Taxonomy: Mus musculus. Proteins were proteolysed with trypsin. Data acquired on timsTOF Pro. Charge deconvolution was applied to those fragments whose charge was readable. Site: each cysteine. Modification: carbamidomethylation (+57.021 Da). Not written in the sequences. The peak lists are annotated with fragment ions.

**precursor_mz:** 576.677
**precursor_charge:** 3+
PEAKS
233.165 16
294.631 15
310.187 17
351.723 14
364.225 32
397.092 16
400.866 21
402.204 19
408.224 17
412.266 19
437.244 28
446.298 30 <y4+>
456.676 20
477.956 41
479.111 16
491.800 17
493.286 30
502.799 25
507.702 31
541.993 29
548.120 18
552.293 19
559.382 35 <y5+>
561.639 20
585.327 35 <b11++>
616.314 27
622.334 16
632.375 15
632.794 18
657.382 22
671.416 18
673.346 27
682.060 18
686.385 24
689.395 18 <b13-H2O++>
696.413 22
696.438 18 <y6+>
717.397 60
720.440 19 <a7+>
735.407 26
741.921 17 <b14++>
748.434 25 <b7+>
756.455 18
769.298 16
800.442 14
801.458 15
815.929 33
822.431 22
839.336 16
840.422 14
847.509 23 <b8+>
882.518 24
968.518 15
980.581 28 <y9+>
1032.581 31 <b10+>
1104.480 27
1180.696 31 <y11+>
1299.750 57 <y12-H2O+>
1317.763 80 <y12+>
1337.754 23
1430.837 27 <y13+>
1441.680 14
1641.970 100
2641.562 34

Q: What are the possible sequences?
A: SPLLHSLVGQHILSVK (0.99)

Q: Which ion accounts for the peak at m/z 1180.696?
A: m/z 1180.696 is due to y11+, that is, the last 11 residues (SLVGQHILSVK), charge 1+.

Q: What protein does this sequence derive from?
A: Multifunctional protein CAD (Cad, B2RQC6), residues 1915 to 1930.

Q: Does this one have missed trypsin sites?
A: None were missed.